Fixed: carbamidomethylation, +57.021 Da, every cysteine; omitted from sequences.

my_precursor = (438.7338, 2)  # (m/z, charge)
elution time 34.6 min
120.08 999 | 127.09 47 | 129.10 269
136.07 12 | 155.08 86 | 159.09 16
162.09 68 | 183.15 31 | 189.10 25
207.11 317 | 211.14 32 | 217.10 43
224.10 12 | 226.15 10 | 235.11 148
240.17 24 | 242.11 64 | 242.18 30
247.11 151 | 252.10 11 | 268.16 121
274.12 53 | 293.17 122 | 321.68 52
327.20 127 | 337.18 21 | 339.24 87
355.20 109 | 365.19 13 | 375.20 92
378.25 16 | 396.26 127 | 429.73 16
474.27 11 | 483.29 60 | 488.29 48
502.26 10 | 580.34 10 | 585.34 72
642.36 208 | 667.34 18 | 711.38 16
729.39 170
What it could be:
  FSGPLKPM [99%]
Formula: C41H65N9O10S; Precursor mass error: -5.1 ppm; Explained intensity: 83%; Bonds covered: 6 of 7; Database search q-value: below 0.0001; From protein: Cadherin-17 (CDH17, Q12864); Location: 27-34; Neutral mass: 875.453 Da; Residues the ladder does not order: P7-M8
Peak identities: F immonium = 120.08, internal-GP-CO = 127.09, internal-GP = 155.08, internal-PL-CO = 183.15, a2 = 207.11, internal-PL = 211.14, b2-H2O = 217.10, internal-SGP-H2O = 224.10, internal-KP = 226.15, b2 = 235.11, internal-SGP = 242.11, internal-LK = 242.18, y2 = 247.11, internal-GPL = 268.16, b3-H2O = 274.12, y5++ = 293.17, y6++ = 321.68, internal-PLK = 339.24, internal-SGPL = 355.20, y3 = 375.20, internal-GPLK = 396.26, precursor-H2O++ = 429.73, a5 = 474.27, y4 = 488.29, b5 = 502.26, y5 = 585.34, y6 = 642.36, y7-H2O = 711.38, y7 = 729.39

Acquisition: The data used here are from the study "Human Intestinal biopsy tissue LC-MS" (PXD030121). The sample under study is from Homo sapiens. The protein sample was treated with trypsin for digestion. Recorded with HCD fragmentation (instrument: Orbitrap Exploris 480).